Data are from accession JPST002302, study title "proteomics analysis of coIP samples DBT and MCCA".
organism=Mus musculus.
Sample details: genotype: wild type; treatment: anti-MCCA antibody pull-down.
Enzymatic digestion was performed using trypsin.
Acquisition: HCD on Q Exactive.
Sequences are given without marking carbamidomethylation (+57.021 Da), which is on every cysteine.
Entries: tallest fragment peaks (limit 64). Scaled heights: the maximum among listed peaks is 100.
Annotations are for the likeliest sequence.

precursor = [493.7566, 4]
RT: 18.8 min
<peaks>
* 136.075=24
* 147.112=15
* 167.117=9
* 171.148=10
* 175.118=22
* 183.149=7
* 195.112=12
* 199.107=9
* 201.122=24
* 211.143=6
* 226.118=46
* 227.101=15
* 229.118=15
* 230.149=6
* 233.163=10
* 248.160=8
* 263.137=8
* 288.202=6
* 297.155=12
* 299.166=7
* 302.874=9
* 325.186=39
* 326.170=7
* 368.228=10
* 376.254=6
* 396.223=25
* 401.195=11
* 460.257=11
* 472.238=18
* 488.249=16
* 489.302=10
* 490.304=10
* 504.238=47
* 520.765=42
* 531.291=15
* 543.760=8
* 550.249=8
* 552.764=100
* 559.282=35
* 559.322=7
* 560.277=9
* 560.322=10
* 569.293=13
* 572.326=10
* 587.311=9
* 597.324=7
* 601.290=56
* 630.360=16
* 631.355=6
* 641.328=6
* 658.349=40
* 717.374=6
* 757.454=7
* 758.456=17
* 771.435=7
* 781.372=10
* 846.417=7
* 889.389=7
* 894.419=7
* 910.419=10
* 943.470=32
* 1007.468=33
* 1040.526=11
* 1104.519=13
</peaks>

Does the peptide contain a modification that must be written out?
The answer is yes: oxidation on M14.

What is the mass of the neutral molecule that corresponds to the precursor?
Neutral mass = 4 × (m/z − 1.00728) = 1970.997 Da.

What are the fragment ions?
* 136.075 = Imm-Y
* 147.112 = y1
* 167.117 = int PP-CO
* 183.149 = int LP-CO
* 195.112 = int PP
* 199.107 = int PE-CO
* 211.143 = int LP
* 226.118 = int PQ
* 227.101 = int PE
* 230.149 = int TK
* 263.137 = int VY
* 297.155 = b3
* 325.186 = int PQV
* 368.228 = a4
* 376.254 = y3
* 396.223 = b4
* 401.195 = y10+++
* 472.238 = y8-CH4SO++
* 488.249 = int PQVY
* 504.238 = y8++
* 520.765 = y9-CH4SO++
* 531.291 = a5
* 543.760 = y9-H2O++
* 550.249 = int PPPEE
* 552.764 = y9++
* 559.282 = b5
* 569.293 = y10-CH4SO++
* 601.290 = y10++
* 630.360 = a6
* 641.328 = b6-NH3
* 658.349 = b6
* 717.374 = y6-CH4SO
* 771.435 = b7
* 781.372 = y6
* 846.417 = y7-CH4SO
* 910.419 = y7
* 943.470 = y8-CH4SO
* 1007.468 = y8
* 1040.526 = y9-CH4SO
* 1104.519 = y9

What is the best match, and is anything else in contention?
1. APQVYVLPPPEEEM[+15.9949]TKK	confident

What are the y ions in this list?
y1, y3, y6, y7, y8, y9 and y10.

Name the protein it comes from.
Immunoglobulin heavy constant gamma 2A (Ighg2a, P01865), residues 227 to 243 (shared; other genes: 3).

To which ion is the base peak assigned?
The peak at m/z 552.764 is y9++: the last 9 residues (PPEEEMTKK), charge 2+.